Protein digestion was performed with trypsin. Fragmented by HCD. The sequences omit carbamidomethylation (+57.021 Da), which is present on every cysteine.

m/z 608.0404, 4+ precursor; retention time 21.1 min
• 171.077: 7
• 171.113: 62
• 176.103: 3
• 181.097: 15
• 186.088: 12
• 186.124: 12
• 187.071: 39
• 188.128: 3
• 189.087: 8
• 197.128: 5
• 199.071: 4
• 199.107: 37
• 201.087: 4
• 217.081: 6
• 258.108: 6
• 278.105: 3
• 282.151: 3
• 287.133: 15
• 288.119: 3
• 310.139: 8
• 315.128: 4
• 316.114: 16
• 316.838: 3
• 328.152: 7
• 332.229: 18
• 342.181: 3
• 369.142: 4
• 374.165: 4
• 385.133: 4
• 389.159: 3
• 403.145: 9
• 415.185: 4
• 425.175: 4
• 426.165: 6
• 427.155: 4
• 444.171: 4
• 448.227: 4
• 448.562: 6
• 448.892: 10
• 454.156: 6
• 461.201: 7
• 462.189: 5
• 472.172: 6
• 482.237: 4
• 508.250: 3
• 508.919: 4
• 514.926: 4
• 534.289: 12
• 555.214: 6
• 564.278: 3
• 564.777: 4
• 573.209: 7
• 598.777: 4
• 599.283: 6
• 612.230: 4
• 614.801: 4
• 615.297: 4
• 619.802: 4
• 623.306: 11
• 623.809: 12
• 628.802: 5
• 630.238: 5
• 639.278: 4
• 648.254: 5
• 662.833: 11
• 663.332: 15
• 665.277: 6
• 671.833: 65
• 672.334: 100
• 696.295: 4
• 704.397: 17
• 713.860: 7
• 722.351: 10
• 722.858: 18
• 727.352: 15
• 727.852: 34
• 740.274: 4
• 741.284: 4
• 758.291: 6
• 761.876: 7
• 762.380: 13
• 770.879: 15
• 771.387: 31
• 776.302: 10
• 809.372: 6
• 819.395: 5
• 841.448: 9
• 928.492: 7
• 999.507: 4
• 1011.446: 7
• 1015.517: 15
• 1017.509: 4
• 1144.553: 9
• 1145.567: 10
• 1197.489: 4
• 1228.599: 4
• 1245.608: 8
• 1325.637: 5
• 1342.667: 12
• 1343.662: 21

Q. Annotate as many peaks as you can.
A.
m/z 332.229: y3
m/z 534.289: y5
m/z 704.397: y7
m/z 841.448: y8
m/z 928.492: y9
m/z 1015.517: y10
m/z 1144.553: y11
m/z 1245.608: y12
m/z 623.306: y12^2
m/z 1342.667: y13
m/z 671.833: y13^2
m/z 448.227: y13^3
m/z 722.351: y14^2
m/z 770.879: y15^2
m/z 187.071: b2
m/z 316.114: b3
m/z 403.145: b4
m/z 648.254: b7
m/z 776.302: b8
m/z 564.278: y11-NH3^2
m/z 1228.599: y12-NH3
m/z 614.801: y12-NH3^2
m/z 1325.637: y13-NH3
m/z 662.833: y13-H2O^2
m/z 663.332: y13-NH3^2
m/z 761.876: y15-H2O^2
m/z 762.380: y15-NH3^2
m/z 385.133: b4-H2O
m/z 472.172: b5-H2O
m/z 573.209: b6-H2O
m/z 630.238: b7-H2O
m/z 758.291: b8-H2O
m/z 288.119: a3
m/z 287.133: internal TGQ
m/z 310.139: internal PTE-H2O
m/z 328.152: internal PTE
m/z 374.165: internal STGQ
m/z 415.185: internal PTES
m/z 639.278: internal PTESSH
m/z 448.562: y13^3 iso1
m/z 564.777: y11-NH3^2 iso1
m/z 615.297: y12-NH3^2 iso1
m/z 623.809: y12^2 iso1
m/z 672.334: y13^2 iso1
m/z 722.858: y14^2 iso1
m/z 1145.567: y11 iso1

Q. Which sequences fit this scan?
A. {"DAESSTGQIPTPTESSHGISDGKK": "99%"}

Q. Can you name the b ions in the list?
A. b2, b3, b4, b7 and b8.

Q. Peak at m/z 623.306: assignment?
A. The signal at m/z 623.306 corresponds to y12^2, namely the last 12 residues (TESSHGISDGKK), charge 2+.

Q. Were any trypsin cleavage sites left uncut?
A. Yes; the enzyme missed 1, after K23.

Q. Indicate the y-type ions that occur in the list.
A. y3, y5, y7, y8, y9, y10, y11, y12, y13, y14 and y15.